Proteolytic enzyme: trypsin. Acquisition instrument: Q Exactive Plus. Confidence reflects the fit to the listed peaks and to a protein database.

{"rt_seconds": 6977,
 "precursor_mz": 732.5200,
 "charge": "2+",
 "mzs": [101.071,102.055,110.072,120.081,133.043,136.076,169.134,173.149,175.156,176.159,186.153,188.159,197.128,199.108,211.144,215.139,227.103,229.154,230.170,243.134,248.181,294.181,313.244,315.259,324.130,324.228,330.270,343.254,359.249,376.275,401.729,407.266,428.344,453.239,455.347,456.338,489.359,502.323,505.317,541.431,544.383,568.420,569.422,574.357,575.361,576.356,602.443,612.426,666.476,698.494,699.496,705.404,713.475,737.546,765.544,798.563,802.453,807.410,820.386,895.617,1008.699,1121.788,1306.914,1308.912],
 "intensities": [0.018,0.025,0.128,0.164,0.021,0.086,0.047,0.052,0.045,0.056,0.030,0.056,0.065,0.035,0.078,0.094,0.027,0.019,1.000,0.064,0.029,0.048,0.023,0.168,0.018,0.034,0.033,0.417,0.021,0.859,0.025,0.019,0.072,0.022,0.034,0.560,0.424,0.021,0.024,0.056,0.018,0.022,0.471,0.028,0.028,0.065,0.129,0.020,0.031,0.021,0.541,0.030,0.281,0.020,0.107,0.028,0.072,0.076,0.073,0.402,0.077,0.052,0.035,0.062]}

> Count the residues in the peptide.
9 residues.

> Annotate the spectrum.
internal PV-CO at 169.134, internal PV at 197.128, internal LP at 211.144, whole tag at 230.170, internal PVP at 294.181, a1+ at 315.259, internal LLP at 324.228, b1+ at 343.254, y1-NH3+ at 359.249, y1+ at 376.275, internal LPVP at 407.266, a2+ at 428.344, b2+ at 456.338, y2+ at 489.359, a3+ at 541.431, b3+ at 569.422, y3+ at 602.443, b4+ at 666.476, y4+ at 699.496, a5+ at 737.546, b5+ at 765.544, y5+ at 798.563, y6+ at 895.617, y7+ at 1008.699, y8+ at 1121.788

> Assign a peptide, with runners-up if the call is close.
[+229.1629]-LLLPVPLLK[+229.1629]
Match probability: 0.99

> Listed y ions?
y1, y2, y3, y4, y5, y6, y7 and y8.

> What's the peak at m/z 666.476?
Peak m/z 666.476 -> b4+: the first 4 residues (LLLP), charge 1+.

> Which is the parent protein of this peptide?
Leucine rich alpha-2-glycoprotein 1 (LRG1, A0A8I3NTN1), residues 118 to 126 (shared; other genes: 1).